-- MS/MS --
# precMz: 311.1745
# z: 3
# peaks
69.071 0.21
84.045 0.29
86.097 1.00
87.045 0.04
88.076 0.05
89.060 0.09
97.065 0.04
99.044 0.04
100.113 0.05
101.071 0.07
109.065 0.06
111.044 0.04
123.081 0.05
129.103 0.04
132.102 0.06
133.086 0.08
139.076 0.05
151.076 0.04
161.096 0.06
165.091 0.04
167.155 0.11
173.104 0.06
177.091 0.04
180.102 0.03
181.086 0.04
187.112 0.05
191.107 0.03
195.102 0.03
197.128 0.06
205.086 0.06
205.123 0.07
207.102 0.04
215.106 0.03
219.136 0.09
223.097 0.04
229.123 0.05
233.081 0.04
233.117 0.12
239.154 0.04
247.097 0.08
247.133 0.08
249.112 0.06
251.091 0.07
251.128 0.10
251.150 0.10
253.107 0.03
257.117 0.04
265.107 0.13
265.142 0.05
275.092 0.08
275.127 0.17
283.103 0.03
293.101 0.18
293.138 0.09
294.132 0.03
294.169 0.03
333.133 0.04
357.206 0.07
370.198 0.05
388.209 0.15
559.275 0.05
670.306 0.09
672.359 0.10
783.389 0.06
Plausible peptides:
1. IHHLGNQL: highly likely
PTMs: none; Chemical formula: C41H66N14O11; Precursor error: -2.0 ppm; Explained intensity: 35%; Cleavages seen: 4 of 7; Taxon: Homo sapiens; Observed mass: 930.502 Da
Fragment annotation: 84.045 = imm(Q-NH3), 86.097 = imm(L/I), 101.071 = imm(Q), 132.102 = y(1), 251.150 = b(2), 370.198 = b(3)-H2O, 388.209 = b(3), 672.359 = b(6), 783.389 = b(7)-NH3

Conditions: Organism: Homo sapiens. The peptides went into the measurement without being digested by a protease. Which instrument? Q Exactive HF.